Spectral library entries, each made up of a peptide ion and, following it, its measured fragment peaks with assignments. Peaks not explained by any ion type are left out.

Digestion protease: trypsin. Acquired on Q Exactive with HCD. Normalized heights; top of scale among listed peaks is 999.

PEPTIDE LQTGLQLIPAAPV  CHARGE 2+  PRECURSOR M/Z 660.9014
141.103 18 internal-PA-CO
169.098 76 internal-PA
215.140 999 y2
240.135 130 internal-PAA
242.151 30 b2
272.162 14 internal-TGL
286.177 99 y3
299.173 13 internal-GLQ
337.188 12 internal-PAAP
353.220 19 internal-IPAA
355.235 19 internal-LQL
383.194 16 b4-NH3
400.221 33 b4
412.258 20 internal-GLQL
454.268 228 y5
495.295 14 b5-H2O
496.276 17 b5-NH3
513.306 49 b5
567.353 19 y6
624.337 34 b6-NH3
641.365 30 b6
726.453 11 a7
736.438 41 b7-H2O
737.423 28 b7-NH3
754.449 75 b7
849.523 41 b8-H2O
867.533 61 b8
1106.664 26 b11
Estimated confidence: firm

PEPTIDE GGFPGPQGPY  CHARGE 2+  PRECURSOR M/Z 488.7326
70.066 310 Imm-P
84.045 66 Imm-Q-NH3
87.056 33 a2
101.072 160 Imm-Q
115.051 15 b2
120.082 999 Imm-F
136.076 50 Imm-Y
182.082 19 y1
244.109 15 b3-H2O
262.120 73 b3
279.135 114 y2
283.142 40 internal-GPQ
331.178 33 a4
336.157 89 y3
340.165 31 internal-GPQG
359.173 17 b4
380.195 121 internal-PGPQ
388.199 23 a5
416.195 13 b5
437.217 90 internal-PGPQG
464.216 15 y4
534.269 17 internal-PGPQGP
561.270 89 y5
618.291 81 y6
698.324 29 b8
715.344 301 y7
Estimated confidence: firm

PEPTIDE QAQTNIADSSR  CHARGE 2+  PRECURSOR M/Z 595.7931
84.045 119 Imm-Q-NH3
86.097 61 Imm-L/I
101.072 213 a1
172.109 108 a2
175.120 39 y1
182.093 107 b2-H2O
183.077 67 b2-NH3
200.104 117 b2
310.152 57 b3-H2O
311.137 137 b3-NH3
328.162 68 b3
349.185 175 y3
412.185 69 b4-NH3
464.212 116 y4
487.242 106 y9-H2O++
535.249 448 y5
586.789 999 p-H2O++
639.315 68 b6-NH3
648.334 124 y6
745.353 43 y7-NH3
762.379 176 y7
824.390 52 b8-H2O
846.393 45 y8-NH3
863.424 322 y8
991.486 212 y9
Estimated confidence: firm

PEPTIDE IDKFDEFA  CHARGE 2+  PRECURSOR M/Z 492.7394
84.045 48 Imm-E-H2O
84.082 138 Imm-K-NH3
86.097 999 Imm-L/I
88.040 19 Imm-D
90.056 212 y1
102.056 112 Imm-E
120.082 855 Imm-F
201.124 75 a2
229.119 88 b2
237.125 170 y2
244.130 24 b4-NH3++
245.078 25 internal-DE
263.104 39 internal-FD
277.119 53 internal-EF
357.213 17 b3
374.681 27 b6++
391.200 44 internal-DKF
392.146 51 internal-FDE
504.284 28 b4
506.227 31 internal-DKFD
520.243 32 internal-KFDE
619.312 42 b5
730.343 19 b6-H2O
748.354 163 b6
756.358 43 y6
871.386 95 y7
895.425 21 b7
Estimated confidence: firm